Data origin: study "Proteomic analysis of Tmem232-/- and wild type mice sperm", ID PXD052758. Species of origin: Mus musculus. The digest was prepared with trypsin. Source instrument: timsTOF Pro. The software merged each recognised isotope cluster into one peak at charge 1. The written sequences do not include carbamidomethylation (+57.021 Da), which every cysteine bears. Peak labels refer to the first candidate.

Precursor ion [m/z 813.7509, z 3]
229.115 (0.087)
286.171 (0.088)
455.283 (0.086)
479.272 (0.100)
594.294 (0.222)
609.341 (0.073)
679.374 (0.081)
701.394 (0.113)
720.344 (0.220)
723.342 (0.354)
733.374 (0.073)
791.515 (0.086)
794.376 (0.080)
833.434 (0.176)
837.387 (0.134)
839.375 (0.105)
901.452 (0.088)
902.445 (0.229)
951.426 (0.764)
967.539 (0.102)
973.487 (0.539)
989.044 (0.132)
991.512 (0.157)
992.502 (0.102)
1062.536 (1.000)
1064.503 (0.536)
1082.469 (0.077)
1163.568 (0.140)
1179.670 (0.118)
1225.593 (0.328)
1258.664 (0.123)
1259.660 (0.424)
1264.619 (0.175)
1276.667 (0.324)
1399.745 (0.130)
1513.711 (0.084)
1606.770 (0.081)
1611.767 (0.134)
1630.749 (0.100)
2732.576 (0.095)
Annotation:
y5: 594.29
y6 +E: 723.34
y7 +N: 837.39
y8 +N: 951.43
y9 +L: 1064.50
y10 +V: 1163.57
y11 +T: 1264.62
b6: 720.34
b7 +L: 833.43
b9 +SA: 991.51
b10 +A: 1062.54
b12 +IT: 1276.67
b8-H2O: 902.45
b9-H2O: 973.49
b12-H2O: 1258.66
b12-NH3: 1259.66
b13-H2O++: 679.37
Ranked matches: {"(+26.02)-LHPMSQLSAAITVLNNESNFAR": "80%"}